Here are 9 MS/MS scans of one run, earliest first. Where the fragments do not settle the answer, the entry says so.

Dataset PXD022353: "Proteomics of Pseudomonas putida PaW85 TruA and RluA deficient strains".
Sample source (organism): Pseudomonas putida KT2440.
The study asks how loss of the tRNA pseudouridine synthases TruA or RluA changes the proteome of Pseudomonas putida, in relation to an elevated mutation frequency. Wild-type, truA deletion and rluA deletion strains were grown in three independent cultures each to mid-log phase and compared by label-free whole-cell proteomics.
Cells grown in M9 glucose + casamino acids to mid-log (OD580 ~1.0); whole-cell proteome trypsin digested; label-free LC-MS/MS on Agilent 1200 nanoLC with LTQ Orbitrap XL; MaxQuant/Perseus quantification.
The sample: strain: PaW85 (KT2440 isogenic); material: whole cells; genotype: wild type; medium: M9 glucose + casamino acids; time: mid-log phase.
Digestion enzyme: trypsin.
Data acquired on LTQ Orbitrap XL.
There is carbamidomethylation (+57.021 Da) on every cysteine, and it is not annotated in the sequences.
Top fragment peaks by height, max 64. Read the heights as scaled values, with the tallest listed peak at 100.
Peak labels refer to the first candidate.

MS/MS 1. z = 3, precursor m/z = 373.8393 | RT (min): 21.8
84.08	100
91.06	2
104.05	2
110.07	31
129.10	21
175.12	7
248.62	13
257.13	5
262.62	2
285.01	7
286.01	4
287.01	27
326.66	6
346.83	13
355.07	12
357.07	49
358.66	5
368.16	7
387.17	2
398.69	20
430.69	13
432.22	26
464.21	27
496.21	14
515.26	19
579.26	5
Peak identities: 84.08 = immonium K-NH3; 104.05 = immonium M; 110.07 = immonium H; 175.12 = y1; 262.62 = b5-NH3 2+; 326.66 = y6-CH4SO 2+; 358.66 = y6 2+; 368.16 = prec-NH3 3+; 387.17 = y7 2+; 398.69 = y8-CH4SO 2+; 430.69 = y8 2+; 432.22 = y4; 464.21 = y9-CH4SO 2+; 496.21 = y9 2+; 515.26 = y5-CH4SO; 579.26 = y5
Sequences that fit:
1. KMSGHM(ox)GAER 99%
Monoisotopic mass: 1118.4961 Da; Backbone bonds with an ion: 7 of 9; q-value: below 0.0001; Observed mass: 1118.496 Da

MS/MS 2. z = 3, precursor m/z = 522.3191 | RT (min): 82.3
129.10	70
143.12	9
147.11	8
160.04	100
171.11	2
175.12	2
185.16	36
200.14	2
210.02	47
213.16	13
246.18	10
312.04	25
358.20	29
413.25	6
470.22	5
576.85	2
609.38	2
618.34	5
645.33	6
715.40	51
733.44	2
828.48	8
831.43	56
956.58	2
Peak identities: 129.10 = y1-H2O; 143.12 = a2; 147.11 = y1; 171.11 = b2; 246.18 = y2; 358.20 = y7 2+; 413.25 = b4; 470.22 = int PSGVE; 576.85 = y11 2+; 618.34 = y6; 715.40 = y7; 733.44 = y14 2+; 828.48 = y8; 956.58 = y9
Sequences that fit:
1. VAKNPVKLPSGVEVK 99%
Monoisotopic mass: 1563.9348 Da; Backbone bonds with an ion: 9 of 14; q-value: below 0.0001; Observed mass: 1563.935 Da

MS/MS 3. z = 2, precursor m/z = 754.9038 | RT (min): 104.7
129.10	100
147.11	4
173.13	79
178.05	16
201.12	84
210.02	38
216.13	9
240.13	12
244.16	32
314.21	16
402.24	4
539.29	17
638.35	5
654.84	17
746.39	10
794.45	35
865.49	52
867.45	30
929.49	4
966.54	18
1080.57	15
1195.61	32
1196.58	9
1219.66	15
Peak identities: 129.10 = y1-H2O; 147.11 = y1; 173.13 = a2; 201.12 = b2; 244.16 = y2; 314.21 = b3; 402.24 = y4; 539.29 = y5; 638.35 = y6; 654.84 = y13 2+; 746.39 = prec-NH3 2+; 794.45 = y8; 865.49 = y9; 966.54 = y10; 1080.57 = y11; 1195.61 = y12
Sequences that fit:
1. SLLDNTAGVVHGTPK 99%
Monoisotopic mass: 1507.7995 Da; Backbone bonds with an ion: 11 of 14; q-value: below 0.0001; Observed mass: 1507.793 Da

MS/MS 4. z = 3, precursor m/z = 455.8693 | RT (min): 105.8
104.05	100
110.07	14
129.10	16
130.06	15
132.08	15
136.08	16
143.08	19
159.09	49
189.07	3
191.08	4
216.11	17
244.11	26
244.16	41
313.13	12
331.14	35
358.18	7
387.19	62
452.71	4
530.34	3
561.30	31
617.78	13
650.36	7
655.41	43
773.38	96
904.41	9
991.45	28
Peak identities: 104.05 = immonium M; 129.10 = y1-H2O; 159.09 = immonium W; 189.07 = b2; 216.11 = int GW-CO; 244.11 = int GW; 313.13 = int GWS-H2O; 331.14 = int GWS; 387.19 = y6 2+; 452.71 = y7 2+; 561.30 = y4; 617.78 = y10 2+; 773.38 = y6; 904.41 = y7; 991.45 = y8
Sequences that fit:
1. MGWSMPDEREK 99%
Monoisotopic mass: 1364.5853 Da; Backbone bonds with an ion: 6 of 10; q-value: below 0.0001; Observed mass: 1364.586 Da

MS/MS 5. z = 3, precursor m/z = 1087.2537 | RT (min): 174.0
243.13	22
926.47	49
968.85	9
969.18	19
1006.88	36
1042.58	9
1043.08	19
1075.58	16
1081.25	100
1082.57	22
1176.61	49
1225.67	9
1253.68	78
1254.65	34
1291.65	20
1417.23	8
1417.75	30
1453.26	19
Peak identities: 243.13 = b2; 926.47 = y8; 968.85 = y27 3+; 969.18 = y27 3+ isotope; 1042.58 = b20 2+; 1043.08 = b20 2+ isotope; 1081.25 = prec-H2O 3+; 1176.61 = y10; 1253.68 = y22 2+; 1291.65 = y11
Sequences that fit:
1. EIIAGNGVGPNKDHVLLKLDHLGEEVLHSR 60%
Observed mass: 3258.739 Da

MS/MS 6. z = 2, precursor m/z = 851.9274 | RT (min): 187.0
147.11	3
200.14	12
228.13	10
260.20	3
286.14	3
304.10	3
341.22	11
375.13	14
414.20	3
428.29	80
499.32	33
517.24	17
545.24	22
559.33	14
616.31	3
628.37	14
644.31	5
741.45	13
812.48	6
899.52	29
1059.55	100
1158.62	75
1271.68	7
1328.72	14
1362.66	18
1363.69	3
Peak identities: 147.11 = y1; 260.20 = y2; 286.14 = int DGL; 304.10 = int GMD; 375.13 = b4; 428.29 = y4; 499.32 = y5; 517.24 = a6; 545.24 = b6; 616.31 = a7; 628.37 = y6; 644.31 = b7; 741.45 = y7; 812.48 = y8; 899.52 = y9; 1059.55 = y10; 1158.62 = y11; 1328.72 = y13
Sequences that fit:
1. AGMDGLVCSALEAPALK 99%
Monoisotopic mass: 1701.8430 Da; Backbone bonds with an ion: 11 of 16; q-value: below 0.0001; Observed mass: 1701.840 Da

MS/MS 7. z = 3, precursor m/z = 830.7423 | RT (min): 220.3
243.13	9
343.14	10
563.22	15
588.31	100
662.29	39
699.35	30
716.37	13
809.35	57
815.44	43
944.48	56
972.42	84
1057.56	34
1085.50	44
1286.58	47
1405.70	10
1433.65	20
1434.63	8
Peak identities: 243.13 = int LE; 343.14 = int PNM; 563.22 = b6; 588.31 = y5; 662.29 = b7; 699.35 = y6-NH3; 716.37 = y6; 809.35 = b8; 815.44 = y7; 944.48 = y8; 972.42 = b9; 1057.56 = y9; 1085.50 = b10; 1286.58 = b13; 1405.70 = y13; 1433.65 = b14
Sequences that fit:
1. (pyro)-QGGAHEVFYISGGFLEVQPNMVK 99%
Monoisotopic mass: 2489.2049 Da; Backbone bonds with an ion: 11 of 22; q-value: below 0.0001; Observed mass: 2489.205 Da

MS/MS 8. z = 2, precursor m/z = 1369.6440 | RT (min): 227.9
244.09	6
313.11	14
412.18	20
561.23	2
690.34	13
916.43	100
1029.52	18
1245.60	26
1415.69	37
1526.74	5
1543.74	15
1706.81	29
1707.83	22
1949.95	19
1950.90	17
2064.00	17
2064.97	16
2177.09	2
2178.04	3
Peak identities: 244.09 = b2; 313.11 = b3-H2O; 412.18 = b4-H2O; 561.23 = b5; 690.34 = y6; 916.43 = y8; 1029.52 = y9; 1245.60 = y11; 1415.69 = y13; 1526.74 = y14-NH3; 1543.74 = y14; 1706.81 = y15; 1949.95 = y17; 2064.00 = y18; 2177.09 = y19
Sequences that fit:
1. NESVMLNGWYQGLSELPEGTELDR selected as M+1 70%
2. NESVMLNGWYEGLSELPEGTELDR 20%
Observed mass: 2737.273 Da (M+1 peak)

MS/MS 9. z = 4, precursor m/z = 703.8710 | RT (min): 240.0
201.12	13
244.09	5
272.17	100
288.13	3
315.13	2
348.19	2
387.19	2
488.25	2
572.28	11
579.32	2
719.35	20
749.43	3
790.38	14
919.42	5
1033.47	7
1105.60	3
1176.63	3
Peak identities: 201.12 = b2; 244.09 = int NE; 272.17 = y2; 315.13 = int NEA; 348.19 = b3; 387.19 = y3; 488.25 = b5-H2O; 572.28 = y5; 579.32 = int PRDPI; 719.35 = y6; 790.38 = y7; 919.42 = y8; 1033.47 = y9
Sequences that fit:
1. SLFSAVELAPRDPILGLNEAFNADPR 90%
Monoisotopic mass: 2811.4555 Da; Backbone bonds with an ion: 9 of 25; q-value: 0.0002; Observed mass: 2811.455 Da